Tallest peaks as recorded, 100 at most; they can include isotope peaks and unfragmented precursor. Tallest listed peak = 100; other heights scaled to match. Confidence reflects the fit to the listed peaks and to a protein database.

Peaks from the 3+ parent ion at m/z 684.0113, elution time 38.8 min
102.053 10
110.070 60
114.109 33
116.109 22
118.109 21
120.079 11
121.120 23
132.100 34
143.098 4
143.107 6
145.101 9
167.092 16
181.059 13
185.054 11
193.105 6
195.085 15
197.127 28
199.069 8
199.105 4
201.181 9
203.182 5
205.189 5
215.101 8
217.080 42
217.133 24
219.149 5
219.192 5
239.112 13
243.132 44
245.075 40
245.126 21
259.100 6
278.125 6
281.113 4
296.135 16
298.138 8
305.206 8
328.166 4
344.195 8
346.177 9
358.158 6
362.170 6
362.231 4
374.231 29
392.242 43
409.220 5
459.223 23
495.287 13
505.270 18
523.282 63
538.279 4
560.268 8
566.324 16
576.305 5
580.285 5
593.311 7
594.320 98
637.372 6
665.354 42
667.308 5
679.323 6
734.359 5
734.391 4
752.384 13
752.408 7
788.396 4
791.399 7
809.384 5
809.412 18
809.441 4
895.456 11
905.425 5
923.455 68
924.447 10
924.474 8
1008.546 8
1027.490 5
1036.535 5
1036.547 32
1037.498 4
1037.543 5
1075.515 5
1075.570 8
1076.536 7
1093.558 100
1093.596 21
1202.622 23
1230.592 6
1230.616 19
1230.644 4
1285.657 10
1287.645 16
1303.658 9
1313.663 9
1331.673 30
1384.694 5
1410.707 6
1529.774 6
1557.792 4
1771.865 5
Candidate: (+304.21)-SMAASGNLGHTPFVDEL
Conf.: confident
Modifications: an iTRAQ 8-plex tag on the N-terminus
Formula: C82[13C]7H140N23[15N]O29S
Precursor error: -1.1 ppm
Intensity explained: 74%
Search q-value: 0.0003
Protein match: Ubiquinol-cytochrome c reductase core protein 2 (UQCRC2, A0ABI7YQ76)
Taxon: Felis catus
Observed mass: 2049.012 Da
Residues whose order the peaks leave open: P12-F13, V14-D15
Ions assigned:
  102.053 immonium E
  110.070 immonium H
  114.109 reporter ion
  116.109 reporter ion
  118.109 reporter ion
  121.120 reporter ion
  132.100 y1
  167.092 internal GH-CO
  195.085 internal GH
  199.105 internal TP
  215.101 internal VD
  217.080 internal DE-CO
  217.133 internal PF-CO
  239.112 internal HT
  243.132 y2-H2O
  245.075 internal DE
  245.126 internal PF
  278.125 internal GHT-H2O
  296.135 internal GHT
  328.166 internal TPF-H2O
  344.195 internal PFV
  346.177 internal TPF
  358.158 y3-H2O
  362.170 internal FVD
  392.242 b1
  409.220 internal LGHT
  459.223 internal PFVD
  495.287 a2
  505.270 b2-H2O
  523.282 b2
  566.324 a3
  576.305 b3-H2O
  594.320 b3
  665.354 b4
  752.384 b5
  788.396 b13(2+)
  791.399 b6-H2O
  809.412 b6
  895.456 b15(2+)
  923.455 b7
  1008.546 a8
  1036.535 b8
  1037.543 b8 M+1
  1076.536 b9-NH3
  1093.558 b9
  1202.622 a10
  1230.616 b10
  1313.663 b11-H2O
  1331.673 b11
  1410.707 b12-H2O
  1557.792 b13-H2O
  1771.865 b15-H2O

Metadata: Organism of origin: Felis catus. Sample conditions: time: 7 days post-infection. Enzyme used for proteolysis: trypsin. The measurements were made on TripleTOF 5600.